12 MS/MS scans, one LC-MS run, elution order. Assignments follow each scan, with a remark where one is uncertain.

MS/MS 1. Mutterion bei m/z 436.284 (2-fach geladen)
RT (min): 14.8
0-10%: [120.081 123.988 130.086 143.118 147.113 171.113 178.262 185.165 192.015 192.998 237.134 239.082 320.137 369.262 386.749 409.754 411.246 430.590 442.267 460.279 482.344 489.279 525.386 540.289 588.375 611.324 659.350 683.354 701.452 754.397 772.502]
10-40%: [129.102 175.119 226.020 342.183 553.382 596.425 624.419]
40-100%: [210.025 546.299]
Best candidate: VAIKEALK
Conf.: 90%
Alternative assignments: none in contention
Monoisotopic mass: 870.5539 Da
Share of listed intensity explained: 14%
From protein: N-fatty-acyl-amino acid synthase/hydrolase PM20D1 (Pm20d1, Q8C165)
Protein's organism: Mus musculus
Residues whose order the peaks leave open: E5-L7
Peak labels: 129.102 [y1-H2O] | 130.086 [y1-NH3] | 143.118 [a2] | 147.113 [y1] | 171.113 [b2] | 386.749 [y7(2+)] | 442.267 [y4-H2O] | 460.279 [y4] | 588.375 [y5] | 701.452 [y6] | 772.502 [y7]
Further peaks fit a co-eluting peptide: RVLIAAHGNSLR (3+), giving 175.119 [y1] | 369.262 [b3] | 482.344 [b4] | 489.279 [y4] | 546.299 [y5] | 553.382 [b5] | 624.419 [b6] | 683.354 [y6] | 754.397 [y7]

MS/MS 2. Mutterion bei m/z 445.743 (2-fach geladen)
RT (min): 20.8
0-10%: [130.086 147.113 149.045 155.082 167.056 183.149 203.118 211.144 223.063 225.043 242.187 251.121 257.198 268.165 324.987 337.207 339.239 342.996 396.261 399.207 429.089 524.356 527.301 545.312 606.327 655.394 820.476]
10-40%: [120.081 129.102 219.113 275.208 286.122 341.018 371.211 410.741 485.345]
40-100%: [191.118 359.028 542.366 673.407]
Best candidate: GNIMLSQK
Conf.: 90%
Alternative assignments: none in contention
Monoisotopic mass: 889.4691 Da
Share of listed intensity explained: 4%
From protein: Peroxisomal multifunctional enzyme type 2 (Hsd17b4, P51660)
Protein's organism: Mus musculus
Residues whose order the peaks leave open: G1-I3, M4-Q7
Peak labels: 129.102 [y1-H2O] | 130.086 [y1-NH3] | 147.113 [y1] | 606.327 [y5]
Further peaks fit a co-eluting peptide: AFMGPLKK (2+), giving 219.113 [b2] | 275.208 [y2] | 485.345 [y4] | 542.366 [y5] | 673.407 [y6] | 820.476 [y7]

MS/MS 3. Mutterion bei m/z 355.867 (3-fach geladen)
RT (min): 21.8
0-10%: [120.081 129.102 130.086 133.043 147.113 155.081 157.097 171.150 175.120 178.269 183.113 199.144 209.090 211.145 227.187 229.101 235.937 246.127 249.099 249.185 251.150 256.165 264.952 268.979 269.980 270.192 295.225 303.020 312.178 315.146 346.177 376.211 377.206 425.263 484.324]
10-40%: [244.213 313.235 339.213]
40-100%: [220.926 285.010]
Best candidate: C(cam)IGPIQHLK
Conf.: 60%
Alternative assignments: none in contention
Peak labels: 129.102 [y1-H2O] | 130.086 [y1-NH3] | 133.043 [a1] | 147.113 [y1] | 246.127 [a2]

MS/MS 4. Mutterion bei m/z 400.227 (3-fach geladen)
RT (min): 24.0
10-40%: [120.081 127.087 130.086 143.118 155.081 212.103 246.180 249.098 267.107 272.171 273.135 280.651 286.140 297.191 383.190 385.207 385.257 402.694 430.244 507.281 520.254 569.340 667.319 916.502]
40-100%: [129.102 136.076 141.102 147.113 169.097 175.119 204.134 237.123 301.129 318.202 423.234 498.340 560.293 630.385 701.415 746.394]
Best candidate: KGPGISVHFTR
Conf.: 99%
Alternative assignments: none in contention
Monoisotopic mass: 1197.6618 Da
Share of listed intensity explained: 28%
From protein: Cytochrome P450 7B1 (Cyp7b1, Q60991)
Protein's organism: Mus musculus
Residues whose order the peaks leave open: K1-G2, S6-V7, F9-T10
Peak labels: 120.081 [F immonium] | 169.097 [b2-NH3] | 175.119 [y1] | 212.103 [int. GPG] | 280.651 [y4(2+)] | 423.234 [y3] | 430.244 [y7(2+)] | 507.281 [y9(2+)] | 560.293 [y4] | 746.394 [y6] | 916.502 [y8]

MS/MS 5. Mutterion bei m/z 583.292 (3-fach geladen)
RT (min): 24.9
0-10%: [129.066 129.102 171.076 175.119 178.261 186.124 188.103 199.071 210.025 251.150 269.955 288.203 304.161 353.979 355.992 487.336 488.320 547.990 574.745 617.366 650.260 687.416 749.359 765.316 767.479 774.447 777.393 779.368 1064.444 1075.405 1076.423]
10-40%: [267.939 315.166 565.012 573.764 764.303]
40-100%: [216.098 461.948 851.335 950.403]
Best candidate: HLYEGSASESAEALRK
Conf.: 90%
Alternative assignments: none in contention
Monoisotopic mass: 1746.8537 Da
Share of listed intensity explained: 6%
Residues whose order the peaks leave open: H1-L2, Y3-E9, A11-E12, A13-K16
Peak labels: 129.102 [y1-H2O] | 251.150 [b2] | 487.336 [y4] | 687.416 [y6] | 749.359 [y14(2+)] | 774.447 [y7]

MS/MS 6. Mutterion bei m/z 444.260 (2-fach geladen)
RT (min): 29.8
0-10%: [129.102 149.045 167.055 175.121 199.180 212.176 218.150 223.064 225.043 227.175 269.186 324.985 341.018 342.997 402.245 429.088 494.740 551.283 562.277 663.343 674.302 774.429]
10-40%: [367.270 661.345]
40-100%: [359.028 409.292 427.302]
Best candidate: ILVC(cam)VQR
Conf.: 90%
Alternative assignments: none in contention
Monoisotopic mass: 886.5059 Da
Share of listed intensity explained: 10%
Residues whose order the peaks leave open: V5-Q6
Peak labels: 175.121 [y1] | 199.180 [a2] | 227.175 [b2] | 402.245 [y3] | 562.277 [y4] | 661.345 [y5] | 774.429 [y6]

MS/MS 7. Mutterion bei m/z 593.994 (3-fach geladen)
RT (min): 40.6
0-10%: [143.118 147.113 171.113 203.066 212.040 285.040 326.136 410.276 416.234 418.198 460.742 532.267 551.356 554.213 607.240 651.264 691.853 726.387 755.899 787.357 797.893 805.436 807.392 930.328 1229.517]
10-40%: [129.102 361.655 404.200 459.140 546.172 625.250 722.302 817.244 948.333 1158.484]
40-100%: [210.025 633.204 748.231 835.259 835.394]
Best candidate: AVVKLEGDNKMVTTFK
Conf.: 90%
Alternative assignments: none in contention
Monoisotopic mass: 1778.9601 Da
Share of listed intensity explained: 11%
From protein: Fatty acid-binding protein, liver (Fabp1, P12710)
Protein's organism: Mus musculus
Residues whose order the peaks leave open: A1-V2, L5-K10, M11-F15
Peak labels: 129.102 [y1-H2O] | 143.118 [a2] | 147.113 [y1] | 171.113 [b2] | 691.853 [y12(2+)] | 726.387 [y6] | 755.899 [y13(2+)] | 805.436 [y14(2+)]

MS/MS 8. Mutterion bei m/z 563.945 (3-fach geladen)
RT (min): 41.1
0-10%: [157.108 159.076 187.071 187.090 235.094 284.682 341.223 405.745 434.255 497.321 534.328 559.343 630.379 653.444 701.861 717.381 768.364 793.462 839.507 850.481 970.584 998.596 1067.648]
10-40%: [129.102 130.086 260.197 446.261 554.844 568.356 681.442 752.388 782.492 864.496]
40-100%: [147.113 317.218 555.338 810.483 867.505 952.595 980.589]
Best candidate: DATNDQVTKDAAEAIK
Conf.: 90%
Alternative assignments: none in contention
Monoisotopic mass: 1688.8217 Da
Share of listed intensity explained: 21%
From protein: Isocitrate dehydrogenase [NADP] cytoplasmic (Idh1, O88844)
Protein's organism: Mus musculus
Residues whose order the peaks leave open: D1-A2, N4-K9, D10-A14
Peak labels: 129.102 [y1-H2O] | 130.086 [y1-NH3] | 147.113 [y1] | 159.076 [a2] | 187.071 [b2] | 260.197 [y2] | 701.861 [y13(2+)] | 717.381 [y7] | 752.388 [y14(2+)]
Further peaks fit a co-eluting peptide: RVLQALEGLK (2+), giving 317.218 [y3] | 446.261 [y4] | 497.321 [b4] | 559.343 [y5] | 568.356 [b5] | 630.379 [y6] | 681.442 [b6] | 810.483 [b7] | 867.505 [b8] | 980.589 [b9]

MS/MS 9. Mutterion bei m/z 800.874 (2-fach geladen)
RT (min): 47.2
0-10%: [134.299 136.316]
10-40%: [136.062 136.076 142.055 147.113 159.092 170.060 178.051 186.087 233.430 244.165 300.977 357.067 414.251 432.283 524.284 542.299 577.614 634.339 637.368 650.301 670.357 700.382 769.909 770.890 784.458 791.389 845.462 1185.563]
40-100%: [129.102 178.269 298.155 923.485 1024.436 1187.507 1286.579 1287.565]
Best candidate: WKVYGTTDDLC(cam)SR
Conf.: 90%
Alternative assignments: none in contention
Monoisotopic mass: 1599.7351 Da
Share of listed intensity explained: 38%
From protein: Macrophage mannose receptor 1 (Mrc1, Q61830)
Protein's organism: Mus musculus
Residues whose order the peaks leave open: W1-K2, T6-D8, D9-R13
Peak labels: 136.076 [Y immonium] | 159.092 [W immonium] | 298.155 [b2-NH3] | 414.251 [b3] | 634.339 [b5] | 650.301 [y5] | 1024.436 [y9] | 1187.507 [y10] | 1286.579 [y11]

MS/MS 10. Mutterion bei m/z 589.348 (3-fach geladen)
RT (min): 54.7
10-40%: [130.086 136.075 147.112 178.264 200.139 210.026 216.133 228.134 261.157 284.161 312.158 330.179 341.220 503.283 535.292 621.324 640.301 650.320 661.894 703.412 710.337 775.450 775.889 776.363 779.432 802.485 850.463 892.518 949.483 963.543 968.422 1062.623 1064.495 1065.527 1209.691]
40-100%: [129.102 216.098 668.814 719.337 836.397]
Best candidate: LKPRPSSPQAFLISPK
Conf.: 75%
Alternative assignments: none in contention
Peak labels: 129.102 [y1-H2O] | 130.086 [y1-NH3] | 147.112 [y1] | 661.894 [b12(2+)] | 1062.623 [b10] | 1209.691 [b11]

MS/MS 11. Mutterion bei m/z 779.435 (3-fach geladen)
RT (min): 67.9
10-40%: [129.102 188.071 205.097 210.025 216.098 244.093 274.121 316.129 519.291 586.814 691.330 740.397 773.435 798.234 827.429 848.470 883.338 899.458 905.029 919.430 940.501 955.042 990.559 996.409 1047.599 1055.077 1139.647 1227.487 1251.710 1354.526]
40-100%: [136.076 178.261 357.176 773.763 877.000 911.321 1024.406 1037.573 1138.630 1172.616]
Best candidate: QDLATLDVTKLTPLSHEVISR
Conf.: 90%
Alternative assignments: none in contention
Monoisotopic mass: 2335.2747 Da
Share of listed intensity explained: 34%
From protein: Eukaryotic translation initiation factor 2 subunit 3, X-linked (Eif2s3x, Q9Z0N1)
Protein's organism: Mus musculus
Residues whose order the peaks leave open: Q1-D2, T5-K10, P13-L14, H16-R21
Peak labels: 216.098 [a2] | 244.093 [b2] | 357.176 [b3] | 519.291 [y9(2+)] | 740.397 [y6] | 773.435 [precursor-H2O(3+)] | 773.763 [precursor-NH3(3+)] | 827.429 [y7] | 955.042 [y17(2+)] | 990.559 [y18(2+)] | 1037.573 [y9] | 1138.630 [y10] | 1251.710 [y11]

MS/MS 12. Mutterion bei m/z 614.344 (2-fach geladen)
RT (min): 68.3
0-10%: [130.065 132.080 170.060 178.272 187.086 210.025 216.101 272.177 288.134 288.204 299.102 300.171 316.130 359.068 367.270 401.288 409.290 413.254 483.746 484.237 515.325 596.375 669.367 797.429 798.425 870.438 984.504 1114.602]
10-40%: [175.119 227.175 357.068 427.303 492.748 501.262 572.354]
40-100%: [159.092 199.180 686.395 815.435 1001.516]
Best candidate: LLWENGNLLR
Conf.: 99%
Alternative assignments: none in contention
Monoisotopic mass: 1226.6772 Da
Share of listed intensity explained: 81%
From protein: Complement C3 (C3, P01027)
Protein's organism: Mus musculus
Residues whose order the peaks leave open: none
Peak labels: 159.092 [W immonium] | 175.119 [y1] | 199.180 [a2] | 227.175 [b2] | 272.177 [int. LW-CO] | 288.134 [int. WE-CO] | 288.204 [y2] | 300.171 [int. LW] | 316.130 [int. WE] | 401.288 [y3] | 413.254 [b3] | 492.748 [y8-NH3(2+)] | 501.262 [y8(2+)] | 515.325 [y4] | 572.354 [y5] | 669.367 [y6-NH3] | 686.395 [y6] | 797.429 [y7-H2O] | 815.435 [y7] | 1001.516 [y8] | 1114.602 [y9]

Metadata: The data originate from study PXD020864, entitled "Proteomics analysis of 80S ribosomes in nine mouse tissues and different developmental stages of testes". The sample is from Mus musculus. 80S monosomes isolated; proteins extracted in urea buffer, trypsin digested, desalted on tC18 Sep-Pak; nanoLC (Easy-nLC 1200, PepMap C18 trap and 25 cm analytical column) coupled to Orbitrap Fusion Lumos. Recorded for this sample: material: liver; time: adult; extract: 80S ribosome (monosome) proteins. The proteins were cleaved with trypsin. Tandem mass spectra were obtained on Orbitrap Fusion Lumos by means of HCD fragmentation.